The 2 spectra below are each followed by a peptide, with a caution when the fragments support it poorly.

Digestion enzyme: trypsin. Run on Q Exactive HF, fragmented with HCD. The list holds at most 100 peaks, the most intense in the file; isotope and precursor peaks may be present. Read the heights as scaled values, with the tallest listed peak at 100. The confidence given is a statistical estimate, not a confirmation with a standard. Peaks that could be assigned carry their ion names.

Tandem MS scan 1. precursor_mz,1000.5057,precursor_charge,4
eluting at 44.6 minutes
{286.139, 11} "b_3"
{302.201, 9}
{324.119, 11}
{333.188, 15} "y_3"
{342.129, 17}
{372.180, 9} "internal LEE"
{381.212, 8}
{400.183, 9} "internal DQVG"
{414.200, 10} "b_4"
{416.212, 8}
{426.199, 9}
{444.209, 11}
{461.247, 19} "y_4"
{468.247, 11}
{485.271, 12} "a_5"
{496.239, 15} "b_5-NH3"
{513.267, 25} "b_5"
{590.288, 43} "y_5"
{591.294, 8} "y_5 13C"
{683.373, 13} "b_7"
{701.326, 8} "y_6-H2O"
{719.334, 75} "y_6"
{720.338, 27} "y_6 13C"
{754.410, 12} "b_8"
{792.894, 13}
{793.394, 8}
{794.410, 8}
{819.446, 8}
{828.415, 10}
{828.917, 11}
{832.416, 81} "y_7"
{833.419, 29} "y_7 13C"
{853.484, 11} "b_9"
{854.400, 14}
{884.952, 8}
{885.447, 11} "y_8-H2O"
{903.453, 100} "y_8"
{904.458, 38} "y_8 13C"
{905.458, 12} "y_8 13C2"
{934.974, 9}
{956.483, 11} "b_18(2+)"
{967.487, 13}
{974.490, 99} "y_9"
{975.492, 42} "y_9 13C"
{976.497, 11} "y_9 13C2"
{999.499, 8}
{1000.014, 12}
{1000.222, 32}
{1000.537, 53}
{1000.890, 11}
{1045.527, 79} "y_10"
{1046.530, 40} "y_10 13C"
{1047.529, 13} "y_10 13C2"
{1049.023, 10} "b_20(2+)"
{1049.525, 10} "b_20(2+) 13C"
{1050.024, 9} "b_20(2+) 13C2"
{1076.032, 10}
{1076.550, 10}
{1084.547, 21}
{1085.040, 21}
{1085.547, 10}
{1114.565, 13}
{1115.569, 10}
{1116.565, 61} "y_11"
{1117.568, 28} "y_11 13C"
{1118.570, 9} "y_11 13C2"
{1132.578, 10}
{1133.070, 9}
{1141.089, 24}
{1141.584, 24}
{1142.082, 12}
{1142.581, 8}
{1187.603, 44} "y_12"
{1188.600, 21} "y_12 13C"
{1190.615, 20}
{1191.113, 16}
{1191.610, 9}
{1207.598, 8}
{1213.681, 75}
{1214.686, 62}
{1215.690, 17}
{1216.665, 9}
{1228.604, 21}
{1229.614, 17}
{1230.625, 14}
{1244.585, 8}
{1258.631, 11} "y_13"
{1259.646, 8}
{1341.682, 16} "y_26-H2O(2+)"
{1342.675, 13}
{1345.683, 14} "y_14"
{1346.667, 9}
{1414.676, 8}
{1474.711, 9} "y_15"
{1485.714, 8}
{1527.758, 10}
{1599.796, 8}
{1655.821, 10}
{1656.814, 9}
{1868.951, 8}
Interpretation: GIDQVGLAVAEMDRVTQQNASLVEESAAAAAALEEQASR
Chance of being right: 90%
Backbone bonds with an ion: 21 of 38
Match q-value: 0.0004

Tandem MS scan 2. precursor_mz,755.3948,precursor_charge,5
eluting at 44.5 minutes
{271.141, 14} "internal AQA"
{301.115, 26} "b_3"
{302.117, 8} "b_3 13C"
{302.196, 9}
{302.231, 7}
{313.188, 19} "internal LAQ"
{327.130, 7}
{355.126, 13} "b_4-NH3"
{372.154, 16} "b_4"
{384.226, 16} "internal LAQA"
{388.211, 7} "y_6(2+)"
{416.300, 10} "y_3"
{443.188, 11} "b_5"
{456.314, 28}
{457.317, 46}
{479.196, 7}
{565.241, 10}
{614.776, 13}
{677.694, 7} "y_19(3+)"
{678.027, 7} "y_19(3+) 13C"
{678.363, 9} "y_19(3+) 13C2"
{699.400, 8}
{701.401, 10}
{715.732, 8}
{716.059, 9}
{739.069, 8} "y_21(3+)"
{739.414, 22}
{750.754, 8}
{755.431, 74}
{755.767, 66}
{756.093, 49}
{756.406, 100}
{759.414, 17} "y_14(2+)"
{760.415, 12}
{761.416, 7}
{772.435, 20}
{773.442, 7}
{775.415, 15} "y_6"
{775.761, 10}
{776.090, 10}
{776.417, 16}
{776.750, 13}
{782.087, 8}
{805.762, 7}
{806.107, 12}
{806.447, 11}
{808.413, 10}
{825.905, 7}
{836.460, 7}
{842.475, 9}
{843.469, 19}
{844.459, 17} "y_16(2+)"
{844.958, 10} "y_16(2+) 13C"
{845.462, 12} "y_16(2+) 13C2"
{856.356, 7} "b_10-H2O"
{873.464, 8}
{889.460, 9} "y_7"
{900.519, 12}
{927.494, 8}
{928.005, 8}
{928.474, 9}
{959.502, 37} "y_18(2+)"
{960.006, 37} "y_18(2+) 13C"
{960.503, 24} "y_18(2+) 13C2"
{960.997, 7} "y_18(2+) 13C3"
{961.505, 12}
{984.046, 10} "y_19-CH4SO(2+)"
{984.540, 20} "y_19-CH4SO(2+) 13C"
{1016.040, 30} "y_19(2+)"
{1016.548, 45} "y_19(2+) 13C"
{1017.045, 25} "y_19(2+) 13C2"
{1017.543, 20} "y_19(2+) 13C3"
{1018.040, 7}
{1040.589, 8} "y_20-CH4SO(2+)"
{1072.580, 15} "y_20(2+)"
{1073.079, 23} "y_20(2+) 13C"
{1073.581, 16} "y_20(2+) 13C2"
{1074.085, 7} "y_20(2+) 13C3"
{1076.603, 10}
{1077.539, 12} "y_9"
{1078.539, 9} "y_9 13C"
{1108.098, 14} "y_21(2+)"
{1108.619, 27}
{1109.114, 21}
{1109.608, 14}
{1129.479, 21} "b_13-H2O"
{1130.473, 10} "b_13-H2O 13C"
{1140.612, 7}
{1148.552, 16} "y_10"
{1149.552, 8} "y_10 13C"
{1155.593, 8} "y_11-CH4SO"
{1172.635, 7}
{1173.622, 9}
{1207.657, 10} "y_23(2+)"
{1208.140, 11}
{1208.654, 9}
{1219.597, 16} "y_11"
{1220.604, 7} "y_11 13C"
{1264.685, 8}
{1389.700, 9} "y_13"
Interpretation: ANDAAGDGTTTATVLAQAIITEGLKAVAAGMNPM[Oxidation]DLKR
Chance of being right: 65%
Runners-up: ANDAAGDGTTTATVLAQAIITEGLKAVAAGM[Oxidation]NPMDLKR (20%)
Localization is not certain.